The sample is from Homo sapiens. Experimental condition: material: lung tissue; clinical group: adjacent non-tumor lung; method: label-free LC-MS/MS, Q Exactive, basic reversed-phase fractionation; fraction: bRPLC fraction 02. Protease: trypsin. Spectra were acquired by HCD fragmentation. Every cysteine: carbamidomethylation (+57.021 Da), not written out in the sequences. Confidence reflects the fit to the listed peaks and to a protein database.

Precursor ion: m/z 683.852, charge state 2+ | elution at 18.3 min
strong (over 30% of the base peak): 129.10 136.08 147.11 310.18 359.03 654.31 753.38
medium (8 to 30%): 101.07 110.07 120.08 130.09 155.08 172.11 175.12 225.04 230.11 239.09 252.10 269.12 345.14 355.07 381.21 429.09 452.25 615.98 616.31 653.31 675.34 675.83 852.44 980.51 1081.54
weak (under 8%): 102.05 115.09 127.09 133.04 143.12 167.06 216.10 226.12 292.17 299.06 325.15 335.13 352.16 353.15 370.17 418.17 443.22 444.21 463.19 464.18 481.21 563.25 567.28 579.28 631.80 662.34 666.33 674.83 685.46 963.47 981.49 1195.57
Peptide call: (+43.01)-KNTQVVSDAAYK
Conf.: 99%
Chemical formula: C58H95N17O21
Calculated mass: 1365.6888 Da
Intensity explained: 54%
Source protein: Nebulette (NEBL, O76041)
Residues: 811-822
Fragment annotation:
129.10	y1-H2O
310.18	y2
136.08	imm. Y
753.38	y7
654.31	y6
147.11	y1
852.44	y8
452.25	y4
130.09	y1-NH3
381.21	y3
269.12	b2-NH3
675.34	precursor-NH3++
980.51	y9
172.11	b1
1081.54	y10
101.07	imm. Q
345.14	int SDAA
963.47	y9-NH3
370.17	b3-NH3
1195.57	y11
443.22	int NTQV
567.28	y5
292.17	y2-H2O